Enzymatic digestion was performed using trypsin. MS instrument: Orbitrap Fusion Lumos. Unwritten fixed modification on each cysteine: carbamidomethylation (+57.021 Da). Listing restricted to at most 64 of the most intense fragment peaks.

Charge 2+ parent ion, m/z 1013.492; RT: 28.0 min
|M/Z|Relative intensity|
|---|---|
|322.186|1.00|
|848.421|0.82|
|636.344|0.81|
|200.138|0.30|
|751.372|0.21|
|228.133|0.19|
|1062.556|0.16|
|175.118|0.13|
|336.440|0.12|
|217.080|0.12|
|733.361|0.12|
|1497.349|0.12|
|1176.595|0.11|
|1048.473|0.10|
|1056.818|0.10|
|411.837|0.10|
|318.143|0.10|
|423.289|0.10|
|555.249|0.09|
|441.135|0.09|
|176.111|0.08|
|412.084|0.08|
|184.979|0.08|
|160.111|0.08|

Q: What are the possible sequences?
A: NLSEYDKNTIPN[Deamidated]AKDFR [98%]

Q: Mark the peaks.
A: 322.186 y2, 848.421 y7, 636.344 y5, 200.138 a2, 751.372 y6, 228.133 b2, 1062.556 y9, 175.118 y1, 217.080 int. SE, 733.361 y6-H2O, 1176.595 y10

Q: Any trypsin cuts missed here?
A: missed=2; after K7 and K14.

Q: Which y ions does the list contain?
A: y1, y2, y5, y6, y7, y9 and y10.

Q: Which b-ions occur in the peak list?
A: b2.